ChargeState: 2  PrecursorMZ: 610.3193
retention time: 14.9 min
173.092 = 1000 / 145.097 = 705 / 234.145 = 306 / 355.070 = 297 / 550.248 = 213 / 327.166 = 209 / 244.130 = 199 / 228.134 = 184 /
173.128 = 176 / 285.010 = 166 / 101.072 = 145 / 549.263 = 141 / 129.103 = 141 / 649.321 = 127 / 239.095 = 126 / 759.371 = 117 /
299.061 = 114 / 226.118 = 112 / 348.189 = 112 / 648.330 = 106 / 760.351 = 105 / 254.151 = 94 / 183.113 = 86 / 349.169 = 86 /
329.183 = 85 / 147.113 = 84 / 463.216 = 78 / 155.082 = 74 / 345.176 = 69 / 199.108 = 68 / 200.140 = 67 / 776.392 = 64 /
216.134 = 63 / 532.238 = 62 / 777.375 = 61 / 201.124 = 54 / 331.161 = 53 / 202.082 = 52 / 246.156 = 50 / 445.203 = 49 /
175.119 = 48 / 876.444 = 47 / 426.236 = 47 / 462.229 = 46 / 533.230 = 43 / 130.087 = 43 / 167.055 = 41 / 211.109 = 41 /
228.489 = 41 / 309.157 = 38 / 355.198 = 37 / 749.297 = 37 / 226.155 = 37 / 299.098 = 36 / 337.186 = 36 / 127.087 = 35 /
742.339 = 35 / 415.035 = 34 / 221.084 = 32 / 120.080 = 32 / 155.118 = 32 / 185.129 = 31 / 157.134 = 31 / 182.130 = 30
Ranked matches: {"TAATVQVSNNSK": 0.99}
Mods: none | Formula: C49H86N16O20 | Calculated monoisotopic mass: 1218.6204 Da | Share of listed intensity explained: 66% | Bonds covered: 10 of 11 | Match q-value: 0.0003 | Protein match: Phosrestin-1 (Arr2, P19107) | Location: 213-224 | Measured neutral mass: 1218.624 Da | Residues whose order the peaks leave open: T1-A2
Identified fragments: 173.09 [b2], 145.10 [a2], 234.15 [y2], 327.17 [b4-H2O], 244.13 [b3], 228.13 [internal VQ], 173.13 [internal TV-CO], 101.07 [immonium Q], 549.26 [y5], 129.10 [y1-H2O], 759.37 [y7-NH3], 226.12 [b3-H2O], 348.19 [y3], 648.33 [y6], 183.11 [internal TV-H2O], 329.18 [internal TVQ], 147.11 [y1], 155.08 [b2-H2O], 345.18 [b4], 200.14 [internal VQ-CO], 776.39 [y7], 216.13 [a3], 532.24 [y5-NH3], 201.12 [internal TV], 331.16 [y3-NH3], 202.08 [internal SN], 445.20 [y4-NH3], 426.24 [b5-H2O], 462.23 [y4], 130.09 [y1-NH3]

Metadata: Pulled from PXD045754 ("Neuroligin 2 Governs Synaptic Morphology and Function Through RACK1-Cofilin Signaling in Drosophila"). The sample was obtained from Drosophila melanogaster. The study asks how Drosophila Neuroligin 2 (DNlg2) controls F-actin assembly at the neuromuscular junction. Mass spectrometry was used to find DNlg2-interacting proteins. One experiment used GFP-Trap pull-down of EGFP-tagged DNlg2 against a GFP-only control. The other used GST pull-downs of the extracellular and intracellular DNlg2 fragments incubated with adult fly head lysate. The sample: extract: affinity pull-down. Proteins were proteolysed with trypsin. Fragmentation by HCD; spectra measured on Q Exactive.